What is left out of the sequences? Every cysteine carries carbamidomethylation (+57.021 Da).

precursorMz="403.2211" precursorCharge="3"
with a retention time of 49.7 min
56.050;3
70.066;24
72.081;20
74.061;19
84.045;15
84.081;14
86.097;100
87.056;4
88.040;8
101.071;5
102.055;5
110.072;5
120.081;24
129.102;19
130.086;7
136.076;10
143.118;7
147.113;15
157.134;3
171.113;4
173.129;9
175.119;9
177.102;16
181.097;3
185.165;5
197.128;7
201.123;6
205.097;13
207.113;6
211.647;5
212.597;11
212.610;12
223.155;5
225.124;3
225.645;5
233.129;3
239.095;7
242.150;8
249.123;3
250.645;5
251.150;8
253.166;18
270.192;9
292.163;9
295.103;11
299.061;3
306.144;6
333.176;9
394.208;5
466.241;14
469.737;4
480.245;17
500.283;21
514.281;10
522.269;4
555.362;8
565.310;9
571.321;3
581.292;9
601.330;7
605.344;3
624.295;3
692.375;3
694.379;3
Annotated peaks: 147.11 -> y1 +K, 74.06 -> y1++, 333.18 -> y3 +GE, 480.25 -> y4 +F, 581.29 -> y5 +T, 694.38 -> y6 +L, 469.74 -> y8++ +PM(+15.99), 270.19 -> b2 +LR, 514.28 -> b4 +PM(+15.99), 129.10 -> y1-H2O, 130.09 -> y1-NH3, 253.17 -> b2-NH3, 175.12 -> b3-H2O++, 522.27 -> b9-H2O++, 177.10 -> internal FG-CO, 205.10 -> internal FG, 249.12 -> internal TF, 306.14 -> internal TFG, 70.07 -> imm P, 84.05 -> imm E-H2O, 84.08 -> imm K-NH3, 86.10 -> imm L/I, 102.06 -> imm E, 120.08 -> imm F
Proposed peptides: {"LRPM(+15.99)LTFGEK": "99%"}
Molecular formula: C54H90N14O15S
Monoisotopic mass: 1206.6431 Da
Share of listed intensity explained: 58%
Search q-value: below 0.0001
Organism: Cryptococcus neoformans
Residues whose order the peaks leave open: L1-R2, P3-M4, G8-E9

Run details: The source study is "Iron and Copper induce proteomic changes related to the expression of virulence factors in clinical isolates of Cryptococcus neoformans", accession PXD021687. Origin (species): Cryptococcus neoformans VNI. Sample conditions: strain: clinical isolate 2807 (VNI); material: cytoplasmic protein extract of yeast cells; medium: minimal medium. The sample was digested using trypsin. Acquisition was done on Q Exactive HF.